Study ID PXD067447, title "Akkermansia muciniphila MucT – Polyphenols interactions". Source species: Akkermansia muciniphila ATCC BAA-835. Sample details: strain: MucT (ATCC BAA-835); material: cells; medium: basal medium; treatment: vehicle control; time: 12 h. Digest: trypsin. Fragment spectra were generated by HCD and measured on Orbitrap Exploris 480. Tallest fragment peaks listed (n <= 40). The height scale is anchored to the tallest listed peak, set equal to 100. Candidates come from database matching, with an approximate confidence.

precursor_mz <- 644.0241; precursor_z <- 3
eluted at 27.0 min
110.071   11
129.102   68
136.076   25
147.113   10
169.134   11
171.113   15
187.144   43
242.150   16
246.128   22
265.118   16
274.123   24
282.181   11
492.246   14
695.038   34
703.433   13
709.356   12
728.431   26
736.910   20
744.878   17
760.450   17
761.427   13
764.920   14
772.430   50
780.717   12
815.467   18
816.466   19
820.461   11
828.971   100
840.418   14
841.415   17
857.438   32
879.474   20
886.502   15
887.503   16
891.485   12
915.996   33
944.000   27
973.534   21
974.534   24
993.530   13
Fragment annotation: y1-H2O at 129.102, y1 at 147.113, a2 at 246.128, b2 at 274.123, y6 at 703.433, y13^2 at 736.910, y7 at 760.450, y14^2 at 772.430, y15-NH3^2 at 820.461, y15^2 at 828.971, y8 at 891.485, y16^2 at 915.996
Interpretation: VC(+71.04)LALRQPSMGPVFGRK - fairly high
Modifications: propionamide on C2
Molecular formula: C85H144N26O21S2
Monoisotopic mass: 1929.0441 Da
Error: +3.3 ppm
Explained intensity: 42%
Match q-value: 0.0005
Measured neutral mass: 1929.050 Da